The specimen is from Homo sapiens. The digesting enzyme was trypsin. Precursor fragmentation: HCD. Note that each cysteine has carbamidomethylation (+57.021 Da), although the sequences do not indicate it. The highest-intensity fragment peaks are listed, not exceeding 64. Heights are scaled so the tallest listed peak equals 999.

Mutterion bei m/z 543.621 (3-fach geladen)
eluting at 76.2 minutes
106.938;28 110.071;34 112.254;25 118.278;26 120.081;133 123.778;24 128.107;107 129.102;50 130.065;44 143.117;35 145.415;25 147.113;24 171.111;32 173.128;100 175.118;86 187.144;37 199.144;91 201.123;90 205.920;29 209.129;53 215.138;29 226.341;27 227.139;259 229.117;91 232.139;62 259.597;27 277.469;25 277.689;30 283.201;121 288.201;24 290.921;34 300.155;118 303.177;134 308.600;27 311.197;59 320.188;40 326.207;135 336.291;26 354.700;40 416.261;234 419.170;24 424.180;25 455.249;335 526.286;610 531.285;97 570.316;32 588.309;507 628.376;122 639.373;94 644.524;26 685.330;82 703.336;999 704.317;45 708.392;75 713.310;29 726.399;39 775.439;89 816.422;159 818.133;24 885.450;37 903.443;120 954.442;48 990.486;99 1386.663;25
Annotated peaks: 128.11 a1, 143.12 int(AV-CO), 171.11 int(AV), 173.13 int(LS-CO), 175.12 y1, 199.14 a2, 201.12 int(LS), 209.13 b2-H2O, 227.14 b2, 229.12 int(VE), 232.14 y2, 300.16 int(AVE), 303.18 y3, 326.21 b3, 416.26 y4, 455.25 b4, 526.29 b5, 531.29 y5, 588.31 y6, 639.37 b6, 685.33 y7-H2O, 703.34 y7, 708.39 b7-H2O, 726.40 b7, 816.42 y8, 885.45 y9-H2O, 903.44 y9, 990.49 y10
Ranked matches:
1) [Acetyl]-LAVEALSSLDGDLAGR (confidence 99%)
PTMs: acetylation on the N-terminus
Formula: C69H117N19O26
Calculated mass: 1627.8417 Da
Matched intensity: 77%
Backbone bonds with an ion: 14 of 15
Source protein: Creatine kinase B-type (CKB, P12277)
Position in protein: 157-172
Order not shown by the fragments: L1-A2